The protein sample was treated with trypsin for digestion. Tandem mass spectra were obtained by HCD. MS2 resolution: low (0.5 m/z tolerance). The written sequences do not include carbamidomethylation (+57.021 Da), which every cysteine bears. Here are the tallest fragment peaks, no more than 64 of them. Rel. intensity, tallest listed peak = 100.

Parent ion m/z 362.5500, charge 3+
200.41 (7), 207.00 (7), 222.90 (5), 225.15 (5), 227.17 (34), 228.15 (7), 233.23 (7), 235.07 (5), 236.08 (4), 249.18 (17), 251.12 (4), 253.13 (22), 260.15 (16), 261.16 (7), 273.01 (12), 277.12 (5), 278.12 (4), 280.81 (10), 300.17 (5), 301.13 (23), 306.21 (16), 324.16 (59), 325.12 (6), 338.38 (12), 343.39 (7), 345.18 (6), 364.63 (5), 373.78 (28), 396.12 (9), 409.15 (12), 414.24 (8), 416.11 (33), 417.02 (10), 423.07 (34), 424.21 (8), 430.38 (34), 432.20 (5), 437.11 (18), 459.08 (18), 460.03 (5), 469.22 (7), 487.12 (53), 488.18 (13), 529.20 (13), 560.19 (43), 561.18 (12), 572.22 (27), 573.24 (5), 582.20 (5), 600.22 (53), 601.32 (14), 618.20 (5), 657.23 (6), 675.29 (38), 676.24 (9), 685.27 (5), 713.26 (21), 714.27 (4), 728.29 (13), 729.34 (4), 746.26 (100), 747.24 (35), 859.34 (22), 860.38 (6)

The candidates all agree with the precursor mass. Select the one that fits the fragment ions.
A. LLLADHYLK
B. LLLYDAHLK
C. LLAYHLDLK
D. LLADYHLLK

Candidate A. Per candidate, the matched b and y ions number 12 for A, 9 for B, 7 for C and 7 for D.

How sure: secure
Fragment assignments:
260.15: y2
423.07: y3
560.19: y4
280.81: y4^2+
675.29: y5
338.38: y5^2+
746.26: y6
373.78: y6^2+
859.34: y7
430.38: y7^2+
487.12: y8^2+
227.17: b2
424.21: y3 isotope
561.18: y4 isotope
676.24: y5 isotope
747.24: y6 isotope
860.38: y7 isotope